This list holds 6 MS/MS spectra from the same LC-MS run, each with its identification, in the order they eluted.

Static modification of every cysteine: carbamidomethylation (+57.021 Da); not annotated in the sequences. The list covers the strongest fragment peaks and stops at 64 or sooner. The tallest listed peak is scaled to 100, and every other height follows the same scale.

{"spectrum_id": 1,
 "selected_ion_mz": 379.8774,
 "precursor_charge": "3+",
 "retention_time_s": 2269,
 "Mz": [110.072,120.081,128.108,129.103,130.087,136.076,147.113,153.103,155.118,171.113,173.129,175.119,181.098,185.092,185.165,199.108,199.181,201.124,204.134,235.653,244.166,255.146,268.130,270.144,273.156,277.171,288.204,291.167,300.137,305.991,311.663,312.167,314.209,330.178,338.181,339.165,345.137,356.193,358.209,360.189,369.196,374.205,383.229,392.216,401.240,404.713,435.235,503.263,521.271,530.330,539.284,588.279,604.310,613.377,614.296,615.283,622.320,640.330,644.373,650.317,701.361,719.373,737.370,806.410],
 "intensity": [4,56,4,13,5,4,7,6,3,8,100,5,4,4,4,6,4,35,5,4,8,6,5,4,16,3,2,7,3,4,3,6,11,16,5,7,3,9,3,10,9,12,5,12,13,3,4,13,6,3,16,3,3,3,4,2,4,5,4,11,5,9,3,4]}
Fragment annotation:
147.113,y1+
204.134,y2+
291.167,y3+
392.216,y4+
539.284,y5+
270.144,y5++
640.330,y6+
369.196,y7++
201.124,b2+
314.209,b3+
401.240,b4+
129.103,y1-H2O+
130.087,y1-NH3+
273.156,y3-H2O+
521.271,y5-H2O+
622.320,y6-H2O+
311.663,y6-H2O++
719.373,y7-H2O+
360.189,y7-H2O++
806.410,y8-H2O+
383.229,b4-H2O+
173.129,a2+
374.205,precursor-NH3+++
171.113,int. PT-CO
181.098,int. PT-H2O
185.092,int. SP
199.108,int. PT
120.081,imm. F
Likeliest peptide: SLLSPTFTSGK (confidence 0.99)
Elemental formula: C51H84N12O17
Monoisotopic mass: 1136.6077 Da
Order not fixed by the main ion series: S1-L2

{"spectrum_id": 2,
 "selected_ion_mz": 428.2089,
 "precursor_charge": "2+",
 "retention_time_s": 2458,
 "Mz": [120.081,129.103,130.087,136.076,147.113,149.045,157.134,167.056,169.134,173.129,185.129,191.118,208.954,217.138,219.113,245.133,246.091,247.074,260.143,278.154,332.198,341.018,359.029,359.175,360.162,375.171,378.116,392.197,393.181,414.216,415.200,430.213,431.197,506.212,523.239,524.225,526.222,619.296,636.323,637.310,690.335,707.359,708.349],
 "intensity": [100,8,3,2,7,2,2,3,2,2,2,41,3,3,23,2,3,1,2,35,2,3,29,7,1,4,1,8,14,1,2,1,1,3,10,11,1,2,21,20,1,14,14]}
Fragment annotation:
147.113,y1+
278.154,y2+
393.181,y3+
524.225,y4+
637.310,y5+
708.349,y6+
219.113,b2+
332.198,b3+
129.103,y1-H2O+
130.087,y1-NH3+
260.143,y2-H2O+
375.171,y3-H2O+
506.212,y4-H2O+
191.118,a2+
157.134,int. AL-CO
185.129,int. AL
217.138,int. LM-CO
245.133,int. LM
247.074,int. MN[Deamidated]
360.162,int. LMN[Deamidated]
378.116,int. MN[Deamidated]M
431.197,int. ALMN[Deamidated]
120.081,imm. F
Likeliest peptide: FALMN[Deamidated]MK (confidence 0.99)
Elemental formula: C38H62N8O10S2
Monoisotopic mass: 854.4030 Da
Order not fixed by the main ion series: none

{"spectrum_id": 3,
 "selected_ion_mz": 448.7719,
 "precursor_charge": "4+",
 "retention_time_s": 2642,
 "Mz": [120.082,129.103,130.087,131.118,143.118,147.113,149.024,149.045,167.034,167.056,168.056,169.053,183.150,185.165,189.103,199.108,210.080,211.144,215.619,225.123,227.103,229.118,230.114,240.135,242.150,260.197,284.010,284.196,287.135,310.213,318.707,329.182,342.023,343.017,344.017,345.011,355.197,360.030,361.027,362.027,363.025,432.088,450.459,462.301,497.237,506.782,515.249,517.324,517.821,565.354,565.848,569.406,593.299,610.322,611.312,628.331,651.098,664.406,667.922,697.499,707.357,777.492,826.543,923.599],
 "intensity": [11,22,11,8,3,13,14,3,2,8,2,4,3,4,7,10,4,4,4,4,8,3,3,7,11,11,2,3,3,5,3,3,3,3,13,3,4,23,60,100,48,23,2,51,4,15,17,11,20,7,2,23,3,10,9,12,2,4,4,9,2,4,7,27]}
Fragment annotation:
147.113,y1+
260.197,y2+
569.406,y5+
697.499,y6+
826.543,y7+
923.599,y8+
462.301,y8++
667.922,y12++
229.118,b2+
515.249,b5+
628.331,b6+
129.103,y1-H2O+
130.087,y1-NH3+
517.324,y9-H2O++
517.821,y9-NH3++
497.237,b5-H2O+
610.322,b6-H2O+
611.312,b6-NH3+
284.196,int. GLL
287.135,int. TQG
310.213,int. PIV
355.197,int. PEK
664.406,int. PEKPIV
Likeliest peptide: LDTQGLLQPEKPIVLK (confidence 0.99)
Elemental formula: C82H142N20O24
Monoisotopic mass: 1791.0506 Da
From protein: Cytochrome P450 3A5 (CYP3A5, P20815)
Location: 476-491
Species: Homo sapiens
Order not fixed by the main ion series: L1-D2, T3-Q4, L7-Q8, P12-V14

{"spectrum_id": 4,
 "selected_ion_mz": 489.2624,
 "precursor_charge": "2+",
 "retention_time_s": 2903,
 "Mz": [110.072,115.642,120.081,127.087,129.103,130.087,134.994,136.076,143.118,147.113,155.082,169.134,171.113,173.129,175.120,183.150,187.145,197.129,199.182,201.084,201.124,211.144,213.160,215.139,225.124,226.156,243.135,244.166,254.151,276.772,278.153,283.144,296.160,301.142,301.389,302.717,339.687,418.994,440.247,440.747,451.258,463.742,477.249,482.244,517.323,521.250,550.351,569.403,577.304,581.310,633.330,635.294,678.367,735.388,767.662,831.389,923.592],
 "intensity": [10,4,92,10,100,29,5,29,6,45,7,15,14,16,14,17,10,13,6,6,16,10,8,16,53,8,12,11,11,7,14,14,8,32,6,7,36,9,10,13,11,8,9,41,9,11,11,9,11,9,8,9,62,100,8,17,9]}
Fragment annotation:
147.113,y1+
278.153,y2+
482.244,y4+
581.310,y5+
678.367,y6+
339.687,y6++
735.388,y7+
243.135,b2+
129.103,y1-H2O+
130.087,y1-NH3+
225.124,b2-H2O+
215.139,a2+
127.087,int. GP-CO
143.118,int. LG-CO
155.082,int. GP
169.134,int. PV-CO
171.113,int. LG
197.129,int. PV
254.151,int. GPV
120.081,imm. F
Likeliest peptide: [Acetyl]-SLGPVGFMK (confidence 0.99)
Elemental formula: C45H72N10O12S
Monoisotopic mass: 976.5052 Da
From protein: Cytochrome P450 3A5 (CYP3A5, P20815)
Location: 107-115
Species: Homo sapiens
Order not fixed by the main ion series: S1-L2, G6-F7

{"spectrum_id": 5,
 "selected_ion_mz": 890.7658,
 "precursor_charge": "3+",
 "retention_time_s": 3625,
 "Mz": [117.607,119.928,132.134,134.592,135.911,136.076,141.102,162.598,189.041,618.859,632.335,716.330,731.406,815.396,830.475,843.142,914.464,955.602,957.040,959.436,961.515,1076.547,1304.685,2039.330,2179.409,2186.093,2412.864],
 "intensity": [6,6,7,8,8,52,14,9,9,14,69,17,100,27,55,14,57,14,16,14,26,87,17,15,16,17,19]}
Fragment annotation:
632.335,y5+
731.406,y6+
830.475,y7+
961.515,y8+
1076.547,y9+
716.330,b7+
815.396,b8+
914.464,b9+
141.102,a2+
136.076,imm. Y
Likeliest peptide: APPTYDAVVQM[Oxidation]EYLDMVVNETLR (confidence 0.90)
Elemental formula: C117H184N28O39S2
Monoisotopic mass: 2669.2717 Da
From protein: Cytochrome P450 3A5 (CYP3A5, P20815)
Location: 343-365
Species: Homo sapiens
Order not fixed by the main ion series: A1-A7, Q10-L14, N19-R23

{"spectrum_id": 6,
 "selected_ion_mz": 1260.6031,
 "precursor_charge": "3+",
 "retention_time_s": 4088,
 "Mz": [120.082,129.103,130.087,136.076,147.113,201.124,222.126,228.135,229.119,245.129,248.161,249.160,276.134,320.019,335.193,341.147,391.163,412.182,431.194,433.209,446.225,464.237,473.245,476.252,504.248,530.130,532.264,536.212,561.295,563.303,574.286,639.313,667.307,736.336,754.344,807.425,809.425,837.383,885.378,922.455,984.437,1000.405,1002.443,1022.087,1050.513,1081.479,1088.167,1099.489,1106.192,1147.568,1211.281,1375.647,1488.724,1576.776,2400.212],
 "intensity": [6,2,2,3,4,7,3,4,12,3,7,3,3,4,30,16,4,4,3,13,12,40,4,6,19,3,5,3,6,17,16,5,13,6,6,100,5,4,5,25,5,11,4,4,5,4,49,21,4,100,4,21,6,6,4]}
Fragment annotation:
147.113,y1+
248.161,y2+
335.193,y3+
464.237,y4+
563.303,y5+
807.425,y7+
922.455,y8+
1050.513,y9+
1147.568,y10+
574.286,y10++
1375.647,y12+
1488.724,y13+
229.119,b2+
433.209,b4+
504.248,b5+
667.307,b6+
754.344,b7+
885.378,b8+
1000.405,b9+
1099.489,b10+
129.103,y1-H2O+
130.087,y1-NH3+
446.225,y4-H2O+
837.383,y15-NH3++
736.336,b7-H2O+
1081.479,b10-H2O+
201.124,a2+
476.252,a5+
639.313,a6+
228.135,int. NI
245.129,int. PF
276.134,int. FGA
341.147,int. PQD
120.082,imm. F
136.076,imm. Y
Likeliest peptide: DIFGAYSMDVITGTSFGVNIDSLNNPQDPFVESTK at M+1 (confidence 0.85)
Elemental formula: C167H252N40O58S
Monoisotopic mass: 3777.7720 Da
From protein: Cytochrome P450 3A5 (CYP3A5, P20815)
Location: 174-208
Species: Homo sapiens
Order not fixed by the main ion series: D1-I2, F3-G4, I11-S22, P29-F30

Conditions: Organism of origin: Homo sapiens. Protease: trypsin. Precursors were fragmented using HCD.